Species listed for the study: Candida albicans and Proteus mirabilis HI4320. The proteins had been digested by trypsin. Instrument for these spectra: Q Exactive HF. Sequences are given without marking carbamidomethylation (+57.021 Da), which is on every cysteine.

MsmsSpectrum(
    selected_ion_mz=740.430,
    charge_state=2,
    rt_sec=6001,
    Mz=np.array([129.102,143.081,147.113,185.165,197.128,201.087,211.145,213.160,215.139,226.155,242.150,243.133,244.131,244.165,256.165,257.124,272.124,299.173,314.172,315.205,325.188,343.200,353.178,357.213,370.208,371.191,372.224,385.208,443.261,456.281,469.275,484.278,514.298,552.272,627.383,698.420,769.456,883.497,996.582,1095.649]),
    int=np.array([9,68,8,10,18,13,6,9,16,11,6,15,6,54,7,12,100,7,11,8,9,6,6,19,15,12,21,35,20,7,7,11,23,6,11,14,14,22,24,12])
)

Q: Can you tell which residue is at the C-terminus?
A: Lysine, written K.

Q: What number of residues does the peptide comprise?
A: Its length is 16 residues.

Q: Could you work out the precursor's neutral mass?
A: It is 1478.845 Da, since (m/z − 1.00728) × 2 gives that value.

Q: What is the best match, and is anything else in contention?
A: AAEIVLNAAIAAGAPK (prob. 99%)

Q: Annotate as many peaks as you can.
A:
129.102	y1-18
143.081	b2
147.113	y1
185.165	internal IV-28
201.087	internal AE
213.160	internal IV
215.139	internal EI-28
226.155	y2-18
243.133	internal EI
244.131	a3
244.165	y2
256.165	internal AAI
257.124	internal NAA
272.124	b3
299.173	internal LNA
314.172	internal AEI
315.205	y3
357.213	a4
370.208	internal LNAA
372.224	y4
385.208	b4
443.261	y5
456.281	a5
484.278	b5
514.298	y6
627.383	y7
698.420	y8
769.456	y9
883.497	y10
996.582	y11
1095.649	y12

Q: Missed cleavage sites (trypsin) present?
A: Missed sites: 0.

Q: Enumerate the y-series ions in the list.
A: y1, y2, y3, y4, y5, y6, y7, y8, y9, y10, y11 and y12.

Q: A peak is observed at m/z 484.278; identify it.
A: m/z 484.278 is identified as b5, representing the first 5 residues (AAEIV), charge 1+.